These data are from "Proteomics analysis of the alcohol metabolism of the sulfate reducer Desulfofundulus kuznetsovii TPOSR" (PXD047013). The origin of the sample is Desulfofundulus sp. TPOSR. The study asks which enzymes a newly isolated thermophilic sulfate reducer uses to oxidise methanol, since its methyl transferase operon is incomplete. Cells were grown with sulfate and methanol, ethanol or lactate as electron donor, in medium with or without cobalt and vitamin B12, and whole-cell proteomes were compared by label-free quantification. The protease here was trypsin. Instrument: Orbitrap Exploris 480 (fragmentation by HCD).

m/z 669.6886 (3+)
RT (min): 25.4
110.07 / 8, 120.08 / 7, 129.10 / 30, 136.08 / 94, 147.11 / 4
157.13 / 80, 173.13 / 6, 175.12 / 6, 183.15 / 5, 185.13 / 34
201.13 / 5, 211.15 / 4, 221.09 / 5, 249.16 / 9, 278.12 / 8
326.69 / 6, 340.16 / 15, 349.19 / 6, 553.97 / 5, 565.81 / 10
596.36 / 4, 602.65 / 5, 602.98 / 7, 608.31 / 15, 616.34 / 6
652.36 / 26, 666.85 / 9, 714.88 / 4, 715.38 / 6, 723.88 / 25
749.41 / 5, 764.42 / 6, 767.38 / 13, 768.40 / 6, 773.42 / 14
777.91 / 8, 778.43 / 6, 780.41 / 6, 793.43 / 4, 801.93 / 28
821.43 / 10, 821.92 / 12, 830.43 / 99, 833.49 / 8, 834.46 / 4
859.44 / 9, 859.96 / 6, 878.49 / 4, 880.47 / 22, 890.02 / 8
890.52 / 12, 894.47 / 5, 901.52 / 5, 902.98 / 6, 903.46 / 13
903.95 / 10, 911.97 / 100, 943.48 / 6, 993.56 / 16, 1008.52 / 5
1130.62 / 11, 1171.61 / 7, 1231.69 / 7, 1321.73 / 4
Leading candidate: ALYGGVNTTHILDGRVPHS
Match probability: 99%
Modified residues: none; Formula: C88H139N27O27; Calculated mass: 2006.0334 Da; Mass error: +5.3 ppm; Matched intensity: 75%; Backbone bonds with an ion: 13 of 18; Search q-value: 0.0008; Observed mass: 2006.044 Da; Cleavage: one end was not made by the enzyme; Residues the ladder does not order: A1-L2, G14-V16, P17-S19
Assignments: 911.97 -> y17^2, 830.43 -> y16^2, 136.08 -> immonium Y, 157.13 -> a2, 185.13 -> b2, 801.93 -> y15^2, 652.36 -> y6, 723.88 -> y13^2, 880.47 -> y8, 993.56 -> y9, 340.16 -> y3, 608.31 -> y17^3, 773.42 -> y14^2, 767.38 -> y7, 903.46 -> y17-NH3^2, 821.92 -> y16-NH3^2, 1130.62 -> y10, 565.81 -> y10^2, 821.43 -> y16-H2O^2, 859.44 -> b9-H2O, 666.85 -> y12^2, 110.07 -> immonium H, 278.12 -> int(YGG), 616.34 -> y11^2, 715.38 -> y13-NH3^2, 764.42 -> y14-H2O^2, 326.69 -> y6^2, 221.09 -> int(YG), 714.88 -> y13-H2O^2, 834.46 -> b16^2